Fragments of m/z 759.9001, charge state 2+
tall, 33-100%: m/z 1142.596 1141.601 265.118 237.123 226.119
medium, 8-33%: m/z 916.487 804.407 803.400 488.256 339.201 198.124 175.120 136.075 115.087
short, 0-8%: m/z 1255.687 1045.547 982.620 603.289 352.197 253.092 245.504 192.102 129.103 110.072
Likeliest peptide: TYLPQLSLDNAQR 0.99
Modified residues: none | Theoretical neutral mass: 1517.7838 Da | Precursor error: +1.2 ppm | Explained intensity: 71% | Stretches of unproven order: T1-Y2, P4-Q5, S7-L8, N10-Q12
What each peak is:
237.123,a2
265.118,b2
226.119,internal PQ
1141.601,y10
803.400,y7
136.075,immonium Y
916.487,y8
488.256,y4
175.120,y1
198.124,internal PQ-CO
339.201,internal LPQ
603.289,y5

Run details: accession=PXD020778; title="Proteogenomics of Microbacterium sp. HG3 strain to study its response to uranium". Species sampled: Microbacterium sp. Sample details: strain: HG3. Digestion of the proteins employed trypsin. Source instrument: Q Exactive HF.